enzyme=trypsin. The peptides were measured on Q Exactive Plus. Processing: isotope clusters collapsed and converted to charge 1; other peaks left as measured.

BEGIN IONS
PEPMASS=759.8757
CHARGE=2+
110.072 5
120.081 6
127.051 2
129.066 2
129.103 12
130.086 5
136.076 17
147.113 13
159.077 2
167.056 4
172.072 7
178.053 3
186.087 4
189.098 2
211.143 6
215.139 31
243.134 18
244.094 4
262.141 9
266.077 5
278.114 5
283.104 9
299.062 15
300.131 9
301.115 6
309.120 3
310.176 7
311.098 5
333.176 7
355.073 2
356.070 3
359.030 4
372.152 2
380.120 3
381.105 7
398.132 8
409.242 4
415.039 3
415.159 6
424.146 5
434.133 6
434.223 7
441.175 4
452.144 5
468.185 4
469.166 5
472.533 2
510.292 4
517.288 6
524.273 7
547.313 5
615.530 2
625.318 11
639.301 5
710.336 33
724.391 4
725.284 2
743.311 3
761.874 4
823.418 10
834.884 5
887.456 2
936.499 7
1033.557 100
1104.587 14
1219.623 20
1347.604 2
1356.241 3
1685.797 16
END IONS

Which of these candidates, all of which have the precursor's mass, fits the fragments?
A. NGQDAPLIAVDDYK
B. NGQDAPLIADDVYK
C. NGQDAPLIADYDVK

Candidate B. How many b and y ions match? 13 for A, 15 for B and 13 for C.

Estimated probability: 99%
Matched peaks:
129.10 y1-H2O
130.09 y1-NH3
136.08 Y immonium
147.11 y1
172.07 b2
186.09 internal GQ
211.14 internal PL
244.09 internal QD
283.10 b3-NH3
300.13 b3
301.12 internal GQD
310.18 y2
372.15 internal GQDA
398.13 b4-NH3
409.24 y3
415.16 b4
468.19 b5-H2O
469.17 b5-NH3
510.29 internal PLIAD
517.29 y9(2+)
524.27 y4
625.32 internal PLIADD
639.30 y5
710.34 y6
823.42 y7
936.50 y8
1033.56 y9
1104.59 y10
1219.62 y11